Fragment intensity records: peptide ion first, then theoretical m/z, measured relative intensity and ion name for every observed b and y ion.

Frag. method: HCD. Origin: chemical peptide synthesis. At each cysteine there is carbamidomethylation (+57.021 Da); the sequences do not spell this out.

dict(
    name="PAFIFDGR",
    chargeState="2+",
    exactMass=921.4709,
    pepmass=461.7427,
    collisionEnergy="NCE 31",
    peaks=[(169.097, 99, "b2"), (175.119, 22, "y1"), (232.140, 77, "y2"), (316.166, 47, "b3"), (347.167, 6, "y3"), (429.250, 8, "b4"), (494.236, 48, "y4"), (576.318, 2, "b5"), (607.320, 51, "y5"), (691.345, 3, "b6"), (754.388, 100, "y6"), (825.425, 75, "y7")]
)

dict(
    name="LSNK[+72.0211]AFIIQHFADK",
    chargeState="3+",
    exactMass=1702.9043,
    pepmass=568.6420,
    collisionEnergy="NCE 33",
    peaks=[(147.113, 97, "y1"), (201.123, 40, "b2"), (258.145, 100, "b4^2+"), (315.166, 52, "b3"), (333.177, 12, "y3"), (486.269, 20, "y8^2+"), (515.282, 17, "b4"), (559.803, 14, "y9^2+"), (595.322, 11, "y10^2+"), (617.304, 52, "y5"), (695.380, 18, "y11^2+"), (745.363, 31, "y6"), (858.447, 66, "y7"), (971.531, 30, "y8"), (1118.599, 53, "y9"), (1189.636, 31, "y10")]
)

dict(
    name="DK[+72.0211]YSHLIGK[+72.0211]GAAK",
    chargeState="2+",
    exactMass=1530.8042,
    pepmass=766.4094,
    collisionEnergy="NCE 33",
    peaks=[(147.113, 42, "y1"), (218.150, 38, "y2"), (289.187, 13, "y3"), (316.150, 100, "b2"), (346.208, 57, "y4"), (479.214, 32, "b3"), (483.790, 16, "y9^2+"), (527.306, 15, "y10^2+"), (546.325, 17, "y5"), (566.246, 8, "b4"), (593.809, 5, "b9^2+"), (603.346, 98, "y6"), (608.838, 17, "y11^2+"), (622.320, 7, "b10^2+"), (703.305, 45, "b5"), (708.896, 25, "y12^2+"), (716.430, 77, "y7"), (816.389, 65, "b6"), (829.514, 63, "y8"), (929.473, 47, "b7"), (966.573, 50, "y9"), (986.494, 16, "b8"), (1053.605, 68, "y10"), (1186.610, 17, "b9"), (1216.668, 38, "y11"), (1243.632, 20, "b10"), (1314.669, 20, "b11"), (1385.706, 16, "b12")]
)

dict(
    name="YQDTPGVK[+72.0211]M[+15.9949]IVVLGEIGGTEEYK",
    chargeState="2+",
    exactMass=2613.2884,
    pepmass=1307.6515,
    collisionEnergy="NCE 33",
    peaks=[(147.113, 14, "y1"), (292.129, 25, "b2"), (310.176, 34, "y2"), (783.352, 75, "y7"), (896.436, 44, "y8"), (1054.053, 43, "y19^2+"), (1082.500, 100, "y10"), (1195.584, 88, "y11"), (1294.652, 70, "y12"), (1393.721, 32, "y13"), (1506.805, 28, "y14"), (1589.824, 25, "b14")]
)

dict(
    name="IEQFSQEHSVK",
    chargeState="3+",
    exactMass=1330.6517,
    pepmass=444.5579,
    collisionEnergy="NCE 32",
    peaks=[(147.113, 100, "y1"), (235.640, 2, "y4^2+"), (243.134, 93, "b2"), (246.181, 17, "y2"), (300.161, 4, "y5^2+"), (333.213, 51, "y3"), (364.190, 6, "y6^2+"), (371.193, 19, "b3"), (407.706, 44, "y7^2+"), (470.272, 55, "y4"), (481.241, 67, "y8^2+"), (518.261, 5, "b4"), (545.270, 21, "y9^2+"), (593.280, 16, "b10^2+"), (599.315, 76, "y5"), (605.293, 4, "b5"), (609.791, 14, "y10^2+"), (727.373, 29, "y6"), (814.405, 91, "y7"), (961.474, 60, "y8")]
)

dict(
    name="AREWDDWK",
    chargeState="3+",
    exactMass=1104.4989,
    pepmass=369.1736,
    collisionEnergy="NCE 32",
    peaks=[(147.113, 65, "y1"), (224.613, 3, "y3^2+"), (228.146, 30, "b2"), (272.137, 9, "b4^2+"), (329.651, 3, "b5^2+"), (333.192, 100, "y2"), (357.188, 49, "b3"), (387.164, 1, "b6^2+"), (448.219, 55, "y3"), (517.738, 3, "y7^2+"), (543.267, 25, "b4"), (563.246, 69, "y4"), (658.294, 5, "b5"), (749.325, 8, "y5"), (773.321, 1, "b6")]
)

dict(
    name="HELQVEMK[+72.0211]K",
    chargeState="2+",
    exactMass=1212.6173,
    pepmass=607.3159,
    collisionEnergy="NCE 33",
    peaks=[(147.113, 23, "y1"), (267.109, 57, "b2"), (347.229, 35, "y2"), (380.193, 11, "b3"), (478.269, 18, "y3"), (508.251, 14, "b4"), (607.312, 100, "y4"), (607.320, 100, "b5"), (706.380, 11, "y5"), (736.362, 21, "b6"), (834.439, 8, "y6"), (867.403, 13, "b7"), (947.523, 33, "y7"), (1067.519, 5, "b8"), (1076.566, 20, "y8")]
)

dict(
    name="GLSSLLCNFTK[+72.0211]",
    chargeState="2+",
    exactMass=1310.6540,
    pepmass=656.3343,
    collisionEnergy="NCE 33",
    peaks=[(171.113, 43, "b2"), (219.134, 10, "y1"), (258.145, 24, "b3"), (345.177, 100, "b4"), (458.261, 20, "b5")]
)

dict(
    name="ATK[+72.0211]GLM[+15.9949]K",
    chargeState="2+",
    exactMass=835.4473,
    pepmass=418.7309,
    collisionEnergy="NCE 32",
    peaks=[(147.113, 39, "y1"), (173.092, 62, "b2"), (232.631, 1, "y4^2+"), (272.160, 4, "b5^2+"), (294.148, 33, "y2"), (332.689, 38, "y5^2+"), (373.208, 7, "b3"), (383.212, 66, "y6^2+"), (407.232, 9, "y3"), (430.230, 6, "b4"), (464.254, 100, "y4"), (543.314, 4, "b5"), (664.370, 96, "y5"), (690.349, 1, "b6"), (765.417, 22, "y6")]
)

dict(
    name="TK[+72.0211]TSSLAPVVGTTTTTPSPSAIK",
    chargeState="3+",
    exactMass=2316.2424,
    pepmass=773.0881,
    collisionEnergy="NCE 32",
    peaks=[(147.113, 100, "y1"), (260.197, 27, "y2"), (302.171, 82, "b2"), (331.234, 25, "y3"), (400.729, 37, "y8^2+"), (403.219, 18, "b3"), (429.732, 21, "b8^2+"), (515.319, 33, "y5"), (528.800, 5, "b10^2+"), (557.311, 20, "b11^2+"), (690.367, 12, "b6"), (699.404, 79, "y7"), (761.404, 53, "b7"), (800.451, 30, "y8"), (901.499, 95, "y9"), (957.525, 12, "b9"), (1002.547, 61, "y10"), (1103.594, 53, "y11"), (1261.663, 48, "y13"), (1360.732, 8, "y14")]
)

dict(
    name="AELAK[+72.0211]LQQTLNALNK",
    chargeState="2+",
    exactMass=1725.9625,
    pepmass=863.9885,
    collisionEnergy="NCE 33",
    peaks=[(147.113, 43, "y1"), (201.087, 51, "b2"), (261.156, 100, "y2"), (314.171, 49, "b3"), (374.240, 18, "y3"), (385.208, 22, "b4"), (445.277, 23, "y4"), (559.320, 29, "y5"), (585.324, 19, "b5"), (672.404, 11, "y6"), (773.452, 24, "y7"), (901.510, 21, "y8"), (1029.569, 44, "y9"), (1142.653, 59, "y10"), (1342.769, 24, "y11"), (1413.806, 13, "y12")]
)

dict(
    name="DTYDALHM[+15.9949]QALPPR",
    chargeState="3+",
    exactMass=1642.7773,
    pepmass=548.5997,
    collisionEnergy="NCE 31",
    peaks=[(175.119, 100, "y1"), (185.116, 8, "y3^2+"), (217.082, 46, "b2"), (272.172, 13, "y2"), (369.224, 58, "y3"), (482.197, 8, "b8^2+"), (482.309, 11, "y4"), (483.253, 26, "y8^2+"), (539.795, 40, "y9^2+"), (546.227, 3, "b9^2+"), (553.346, 8, "y5"), (566.209, 2, "b5"), (575.313, 9, "y10^2+"), (632.827, 9, "y11^2+"), (679.293, 1, "b6"), (681.404, 8, "y6"), (714.359, 12, "y12^2+"), (828.440, 9, "y7"), (965.499, 2, "y8"), (1091.446, 3, "b9"), (1162.483, 2, "b10")]
)

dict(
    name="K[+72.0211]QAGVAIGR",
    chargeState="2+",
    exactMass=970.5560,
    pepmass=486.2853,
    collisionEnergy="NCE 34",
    peaks=[(175.119, 13, "y1"), (232.140, 8, "y2"), (329.182, 21, "b2"), (345.224, 5, "y3"), (399.229, 1, "b8^2+"), (400.219, 7, "b3"), (416.262, 16, "y4"), (457.241, 1, "b4"), (515.330, 5, "y5"), (556.309, 1, "b5"), (572.352, 34, "y6"), (627.346, 1, "b6"), (643.389, 100, "y7"), (771.447, 25, "y8")]
)